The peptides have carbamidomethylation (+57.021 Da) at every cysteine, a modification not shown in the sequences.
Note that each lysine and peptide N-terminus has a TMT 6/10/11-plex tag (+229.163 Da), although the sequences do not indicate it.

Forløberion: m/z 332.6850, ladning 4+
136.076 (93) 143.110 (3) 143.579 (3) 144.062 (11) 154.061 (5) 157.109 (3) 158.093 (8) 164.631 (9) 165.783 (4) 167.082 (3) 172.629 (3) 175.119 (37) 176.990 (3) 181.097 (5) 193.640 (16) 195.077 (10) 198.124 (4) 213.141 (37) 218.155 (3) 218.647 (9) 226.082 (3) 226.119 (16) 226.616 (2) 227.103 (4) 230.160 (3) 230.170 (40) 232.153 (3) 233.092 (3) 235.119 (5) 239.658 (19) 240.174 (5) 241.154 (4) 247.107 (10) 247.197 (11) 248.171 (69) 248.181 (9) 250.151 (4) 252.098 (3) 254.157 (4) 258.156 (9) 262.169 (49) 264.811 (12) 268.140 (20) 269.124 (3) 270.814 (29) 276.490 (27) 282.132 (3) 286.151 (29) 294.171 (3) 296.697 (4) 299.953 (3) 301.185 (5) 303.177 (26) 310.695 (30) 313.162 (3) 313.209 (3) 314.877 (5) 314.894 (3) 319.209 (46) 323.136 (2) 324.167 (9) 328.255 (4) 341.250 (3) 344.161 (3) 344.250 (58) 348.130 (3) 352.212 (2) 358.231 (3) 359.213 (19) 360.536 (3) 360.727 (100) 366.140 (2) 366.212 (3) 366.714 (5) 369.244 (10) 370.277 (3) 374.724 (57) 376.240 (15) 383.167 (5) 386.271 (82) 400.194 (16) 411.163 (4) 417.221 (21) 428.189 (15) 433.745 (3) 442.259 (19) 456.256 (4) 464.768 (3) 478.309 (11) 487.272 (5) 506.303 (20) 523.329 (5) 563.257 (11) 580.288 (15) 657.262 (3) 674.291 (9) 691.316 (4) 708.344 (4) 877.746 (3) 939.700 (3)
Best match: RHPQYNQR, confident
Precursor mass error: +0.1 ppm
Share of listed intensity explained: 43%
Cleavages seen: 7 of 7
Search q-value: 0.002
Organism: Homo sapiens
Stretches of unproven order: none
Annotated peaks: 175.119 y1 +R, 303.177 y2 +Q, 417.221 y3 +N, 580.288 y4 +Y, 708.344 y5 +Q, 386.271 b1 +R, 193.640 b1++, 523.329 b2 +H, 262.169 b2++, 310.695 b3++ +P, 374.724 b4++ +Q, 250.151 b4+++, 456.256 b5++ +Y, 157.109 y1-H2O, 158.093 y1-NH3, 286.151 y2-NH3, 143.579 y2-NH3++, 400.194 y3-NH3, 563.257 y4-NH3, 282.132 y4-NH3++, 691.316 y5-NH3, 506.303 b2-NH3, 366.212 b4-NH3++, 136.076 imm. Y, 230.170 tag ion

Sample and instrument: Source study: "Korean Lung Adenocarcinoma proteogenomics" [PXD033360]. Sample from Homo sapiens. The sample: material: lung tissue; clinical group: never-smoker lung adenocarcinoma without EGFR or ALK alteration; extract: tryptic peptides, high-pH reversed-phase fraction, global proteome; fraction: 10. The proteins underwent trypsin digestion. The instrument was Q Exactive, and the fragmentation method was HCD.